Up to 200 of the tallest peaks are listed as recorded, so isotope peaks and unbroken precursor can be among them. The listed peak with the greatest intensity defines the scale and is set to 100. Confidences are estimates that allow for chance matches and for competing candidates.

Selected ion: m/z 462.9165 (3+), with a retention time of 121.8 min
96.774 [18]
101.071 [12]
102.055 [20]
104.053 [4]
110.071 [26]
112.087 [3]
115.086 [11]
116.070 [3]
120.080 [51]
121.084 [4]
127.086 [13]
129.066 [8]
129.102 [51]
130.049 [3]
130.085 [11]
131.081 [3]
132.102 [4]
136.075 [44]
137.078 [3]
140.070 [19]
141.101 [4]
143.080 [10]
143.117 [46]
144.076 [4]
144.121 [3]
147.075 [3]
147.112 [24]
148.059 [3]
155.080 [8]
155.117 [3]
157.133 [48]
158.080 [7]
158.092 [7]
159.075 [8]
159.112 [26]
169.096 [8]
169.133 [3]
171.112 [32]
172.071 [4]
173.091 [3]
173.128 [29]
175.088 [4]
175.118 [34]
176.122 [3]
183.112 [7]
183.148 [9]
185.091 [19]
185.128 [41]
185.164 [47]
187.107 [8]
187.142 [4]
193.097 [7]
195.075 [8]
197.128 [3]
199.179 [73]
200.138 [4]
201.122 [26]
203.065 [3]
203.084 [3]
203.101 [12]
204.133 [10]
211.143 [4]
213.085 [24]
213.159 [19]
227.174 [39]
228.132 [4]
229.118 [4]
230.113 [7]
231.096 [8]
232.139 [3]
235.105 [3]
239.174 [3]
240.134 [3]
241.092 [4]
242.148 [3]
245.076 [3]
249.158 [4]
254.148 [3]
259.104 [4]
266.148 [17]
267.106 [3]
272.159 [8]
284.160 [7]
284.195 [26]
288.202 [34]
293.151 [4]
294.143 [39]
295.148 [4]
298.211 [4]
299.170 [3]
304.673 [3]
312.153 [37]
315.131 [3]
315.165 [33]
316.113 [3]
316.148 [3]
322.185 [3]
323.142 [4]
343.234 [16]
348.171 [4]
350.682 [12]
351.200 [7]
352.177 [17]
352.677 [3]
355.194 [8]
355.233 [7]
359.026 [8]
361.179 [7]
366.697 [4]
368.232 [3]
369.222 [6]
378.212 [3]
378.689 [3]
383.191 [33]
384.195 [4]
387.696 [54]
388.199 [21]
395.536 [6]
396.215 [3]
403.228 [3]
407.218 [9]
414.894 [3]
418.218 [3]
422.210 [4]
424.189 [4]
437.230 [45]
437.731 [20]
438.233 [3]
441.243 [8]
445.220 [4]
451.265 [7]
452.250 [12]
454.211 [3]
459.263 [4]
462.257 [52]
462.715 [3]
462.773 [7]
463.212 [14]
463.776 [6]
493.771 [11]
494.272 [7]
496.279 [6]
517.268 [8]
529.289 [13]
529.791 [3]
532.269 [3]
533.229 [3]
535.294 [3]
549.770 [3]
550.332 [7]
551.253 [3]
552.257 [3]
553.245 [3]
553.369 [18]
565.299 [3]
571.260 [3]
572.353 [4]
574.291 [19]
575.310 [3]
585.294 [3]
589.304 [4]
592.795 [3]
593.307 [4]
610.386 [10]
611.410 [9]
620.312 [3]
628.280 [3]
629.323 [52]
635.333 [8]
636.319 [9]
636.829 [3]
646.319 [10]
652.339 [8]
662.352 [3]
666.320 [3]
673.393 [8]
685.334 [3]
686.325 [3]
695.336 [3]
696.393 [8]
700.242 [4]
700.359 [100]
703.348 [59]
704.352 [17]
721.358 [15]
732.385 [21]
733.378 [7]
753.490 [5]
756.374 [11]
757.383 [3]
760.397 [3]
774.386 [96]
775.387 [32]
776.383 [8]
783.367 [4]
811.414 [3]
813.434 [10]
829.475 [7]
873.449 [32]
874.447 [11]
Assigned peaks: 147.112 (y1); 204.133 (y2); 351.200 (y3); 452.250 (y4); 589.304 (y5); 703.348 (y7); 352.177 (y7²⁺); 774.386 (y8); 387.696 (y8²⁺); 873.449 (y9); 437.230 (y9²⁺); 493.771 (y10²⁺); 529.289 (y11²⁺); 231.096 (b2); 129.102 (y1-H2O); 130.085 (y1-NH3); 187.107 (y2-NH3); 685.334 (y7-H2O); 686.325 (y7-NH3); 756.374 (y8-H2O); 378.689 (y8-H2O²⁺); 213.085 (b2-H2O); 312.153 (b3-H2O); 383.191 (b4-H2O); 102.055 (a1); 203.101 (a2); 228.132 (int VAG); 254.148 (int TVA-H2O); 272.159 (int TVA); 284.195 (int VAL); 323.142 (int AGGH); 355.233 (int ALVA); 110.071 (immonium H); 120.080 (immonium F); 121.084 (immonium F 13C); 352.677 (y7²⁺ 13C); 384.195 (b4-H2O 13C); 388.199 (y8²⁺ 13C); 437.731 (y9²⁺ 13C); 438.233 (y9²⁺ 13C2); 494.272 (y10²⁺ 13C); 529.791 (y11²⁺ 13C); 704.352 (y7 13C); 757.383 (y8-H2O 13C); 775.387 (y8 13C); 874.447 (y9 13C)
Matches:
#1 ETVALVAGGHTFGK - 99%
Modified residues: none; Molecular formula: C62H99N17O19; Theoretical neutral mass: 1385.7303 Da; Share of listed intensity explained: 35%; Bonds covered: 11 of 13; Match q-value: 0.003; Neutral mass: 1385.728 Da; Specificity: one end was not made by the enzyme; Residues whose order the peaks leave open: E1-T2

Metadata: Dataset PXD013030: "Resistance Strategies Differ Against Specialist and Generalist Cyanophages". Protease for the digest: trypsin. Setup: Q Exactive, HCD.